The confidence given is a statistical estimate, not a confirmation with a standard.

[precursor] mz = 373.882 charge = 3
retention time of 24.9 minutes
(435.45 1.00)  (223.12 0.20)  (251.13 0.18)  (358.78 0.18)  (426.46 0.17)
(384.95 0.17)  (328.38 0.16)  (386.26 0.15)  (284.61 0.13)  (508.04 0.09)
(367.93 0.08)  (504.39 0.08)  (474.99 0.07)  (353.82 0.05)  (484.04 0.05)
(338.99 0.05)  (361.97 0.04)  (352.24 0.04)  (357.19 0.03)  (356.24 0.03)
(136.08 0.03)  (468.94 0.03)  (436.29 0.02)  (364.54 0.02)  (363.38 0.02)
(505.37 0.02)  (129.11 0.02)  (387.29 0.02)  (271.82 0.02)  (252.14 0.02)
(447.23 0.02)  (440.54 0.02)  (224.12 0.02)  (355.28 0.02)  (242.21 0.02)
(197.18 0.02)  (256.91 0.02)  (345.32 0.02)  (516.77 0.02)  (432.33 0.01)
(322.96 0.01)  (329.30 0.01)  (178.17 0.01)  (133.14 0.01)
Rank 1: SYTLLRPGGR
Estimated probability: 0.99
Calculated mass: 1118.6196 Da | Intensity explained: 71% | Cleavages seen: 5 of 9 | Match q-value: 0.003 | Precursor neutral mass: 1118.624 Da | Order not shown by the fragments: S1-Y2, P7-R10
Fragment matches:
immonium Y: 136.08
a(2)+: 223.12
b(2)+: 251.13
y(5)++: 271.82
y(6)++: 328.38
b(3)+: 352.24
b(6)-H2O++: 358.78
y(7)++: 384.95
y(4)+: 386.26
y(4)+ 13C: 387.29
y(8)-H2O++: 426.46
y(8)++: 435.45
b(4)-H2O+: 447.23
y(9)-H2O++: 508.04

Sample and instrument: Species of origin: Mycobacterium tuberculosis variant bovis BCG. Experimental condition: strain: BCG; material: membrane vesicles; extract: SDS-PAGE in-gel tryptic digest. Proteins were subjected to digestion with trypsin. Spectrometer: LTQ Orbitrap Velos Pro. Fragment tolerance: 0.5 m/z.